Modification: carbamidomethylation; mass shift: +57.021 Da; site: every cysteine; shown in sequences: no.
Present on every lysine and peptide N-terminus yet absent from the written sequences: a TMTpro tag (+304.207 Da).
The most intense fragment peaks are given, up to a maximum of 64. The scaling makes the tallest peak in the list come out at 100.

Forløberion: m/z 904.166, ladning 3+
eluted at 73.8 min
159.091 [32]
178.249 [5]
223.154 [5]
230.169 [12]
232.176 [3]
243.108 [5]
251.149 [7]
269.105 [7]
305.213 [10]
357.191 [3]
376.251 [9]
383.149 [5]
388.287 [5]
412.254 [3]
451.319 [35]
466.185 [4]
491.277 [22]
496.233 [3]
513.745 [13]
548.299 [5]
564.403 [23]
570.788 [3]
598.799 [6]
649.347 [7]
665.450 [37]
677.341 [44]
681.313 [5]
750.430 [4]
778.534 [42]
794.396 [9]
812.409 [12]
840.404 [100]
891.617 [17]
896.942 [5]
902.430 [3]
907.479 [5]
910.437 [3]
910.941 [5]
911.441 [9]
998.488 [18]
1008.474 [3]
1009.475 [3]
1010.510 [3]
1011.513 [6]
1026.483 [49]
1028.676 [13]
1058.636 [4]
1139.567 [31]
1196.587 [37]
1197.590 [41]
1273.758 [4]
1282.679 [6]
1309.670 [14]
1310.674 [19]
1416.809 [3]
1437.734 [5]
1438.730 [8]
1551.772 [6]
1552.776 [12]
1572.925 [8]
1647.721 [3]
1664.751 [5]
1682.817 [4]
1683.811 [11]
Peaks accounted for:
840.404: b5
1026.483: b6
677.341: b4
778.534: y4
1197.590: b8 13C
1196.587: b8
665.450: y3
451.319: y1
159.091: immonium W
1139.567: b7
564.403: y2
491.277: b2
1310.674: b9 13C
998.488: a6
891.617: y5
1309.670: b9
1028.676: y6
1552.776: b11 13C
812.409: a5
305.213: whole tag
911.441: b13²⁺ 13C2
376.251: b1
1438.730: b10 13C
269.105: internal MH
649.347: a4
251.149: internal HL
1551.772: b11
548.299: b3
910.941: b13²⁺ 13C
383.149: internal NMH
1437.734: b10
243.108: internal QN
223.154: internal HL-CO
1682.817: b12
1273.758: y8
412.254: internal LGLQ
1009.475: b6-H2O 13C
357.191: internal WLG
910.437: b13²⁺
496.233: internal NMHL
1008.474: b6-H2O
Sequences that fit: {"ADGEYWLGLQNMHLLTLK": 0.99}
Chemical formula: C112[13C]14H198N26[15N]4O33S
Calculated monoisotopic mass: 2709.4809 Da
Protein's organism: Homo sapiens
Observed mass: 2709.476 Da

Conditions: The sample material stems from Homo sapiens. The study asks whether the natural product sanglifehrin A, which targets the collagen chaperone cyclophilin B, reduces collagen secretion by activated myofibroblasts. The secreted proteins of TGF-beta1-stimulated IMR-90 lung fibroblasts, with and without sanglifehrin A, were profiled by TMT-labelled quantitative proteomics. Each run holds a fraction of one multiplexed pool. Sample conditions: strain: IMR-90; material: lung fibroblast culture supernatant (secretome); method: TMT multiplexed, Orbitrap Fusion Lumos; extract: tryptic peptides. Digest: trypsin.